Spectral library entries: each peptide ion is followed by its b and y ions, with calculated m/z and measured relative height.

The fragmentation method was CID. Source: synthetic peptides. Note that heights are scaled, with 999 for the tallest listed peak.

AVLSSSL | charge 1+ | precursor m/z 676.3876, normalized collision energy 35
219.134 69 y2
284.197 161 b3
306.166 57 y3
371.229 471 b4
393.198 356 y4
458.261 379 b5
506.282 827 y5
545.293 999 b6
605.350 57 y6

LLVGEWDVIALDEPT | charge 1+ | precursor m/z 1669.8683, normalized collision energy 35
698.387 20 b6
758.393 20 y7
813.414 60 b7
912.483 170 b8
1025.567 300 b9
1096.604 360 b10
1158.568 10 y10
1209.688 370 b11
1324.715 330 b12
1344.632 10 y12
1453.757 999 b13
1550.810 20 b14

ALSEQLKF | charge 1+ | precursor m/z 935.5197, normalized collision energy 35
294.181 30 y2
401.203 80 b4
407.265 70 y3
529.262 410 b5
535.324 120 y4
642.346 999 b6
664.366 70 y5
751.398 260 y6
770.441 440 b7
864.483 30 y7

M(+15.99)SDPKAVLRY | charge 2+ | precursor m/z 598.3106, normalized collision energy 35
182.081 30 y1
235.075 190 b2
338.182 60 y2
350.102 290 b3
375.237 20 y6++
423.763 639 y7++
429.723 20 b8++
451.266 120 y3
481.277 40 y8++
507.774 190 b9++
524.793 20 y9++
550.335 80 y4
575.249 30 b5
621.372 190 y5
646.286 10 b6
745.355 40 b7
749.467 20 y6
846.520 999 y7
858.439 10 b8
961.547 40 y8
1014.540 20 b9

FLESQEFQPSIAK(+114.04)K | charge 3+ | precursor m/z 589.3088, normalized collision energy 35
261.160 230 b2
379.232 999 y6++
389.251 70 y2
390.202 130 b3
443.261 50 y7++
460.288 160 y3
477.234 30 b4
516.795 50 y8++
573.372 120 y4
581.317 50 y9++
605.293 80 b5
645.346 70 y10++
660.404 60 y5
688.862 270 y11++
734.336 230 b6
753.383 140 y12++
757.457 629 y6
810.407 90 b13++
881.404 60 b7
885.515 30 y7
1009.463 100 b8

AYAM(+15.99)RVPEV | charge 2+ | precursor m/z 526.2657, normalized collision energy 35
235.108 70 b2
247.129 20 y2
306.145 30 b3
344.182 799 y3
354.679 10 b6++
403.205 120 b7++
409.215 160 y7++
443.250 40 y4
453.180 90 b4
467.726 420 b8++
490.747 40 y8++
599.351 50 y5
609.281 50 b5
708.350 999 b6
746.387 70 y6
805.403 50 b7
817.424 220 y7
934.445 20 b8

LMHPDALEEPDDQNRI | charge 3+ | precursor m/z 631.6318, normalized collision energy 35
288.203 10 y2
382.191 30 b3
389.699 30 b7++
402.246 80 y3
429.209 999 y7++
454.221 150 b8++
493.731 130 y8++
518.742 619 b9++
530.305 80 y4
558.252 100 y9++
567.268 120 b10++
594.270 100 b5
614.794 450 y10++
624.782 20 b11++
645.331 70 y5
650.312 10 y11++
665.308 40 b6
682.295 60 b12++
746.325 80 b13++
756.352 50 y13++
760.358 110 y6
778.392 170 b7
803.346 20 b14++
824.882 50 y14++
857.411 579 y7
881.397 200 b15++
890.402 50 y15++
907.434 200 b8
986.454 60 y8
1036.477 460 b9
1115.496 10 y9

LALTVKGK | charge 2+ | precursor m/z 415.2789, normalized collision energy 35
147.113 10 y1
185.128 420 b2
204.134 40 y2
298.213 80 b3
323.218 500 y6++
332.229 60 y3
358.737 220 y7++
399.260 60 b4
431.298 200 y4
498.329 20 b5
532.345 589 y5
645.429 999 y6
683.445 30 b7
716.466 190 y7

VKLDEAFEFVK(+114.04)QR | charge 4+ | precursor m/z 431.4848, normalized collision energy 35
175.119 50 y1
228.171 90 b2
264.489 20 y5+++
273.161 200 y3++
293.166 70 b5++
303.178 240 y2
322.696 140 y4++
328.684 370 b6++
341.255 10 b3
356.526 420 y7+++
380.205 110 y8+++
396.230 350 y5++
402.219 50 b7++
423.219 190 y9+++
456.282 60 b4
460.751 200 y6++
461.561 20 y10+++
466.740 130 b8++
474.254 40 b11+++
499.256 90 y11+++
534.285 999 y7++
540.274 190 b9++
541.954 270 y12+++
545.315 420 y3
569.804 220 y8++
585.324 120 b5
589.808 200 b10++
634.325 40 y9++
644.384 70 y4
656.361 230 b6
691.839 10 y10++
710.877 10 b11++
748.381 10 y11++
791.452 60 y5
803.430 40 b7
932.472 50 b8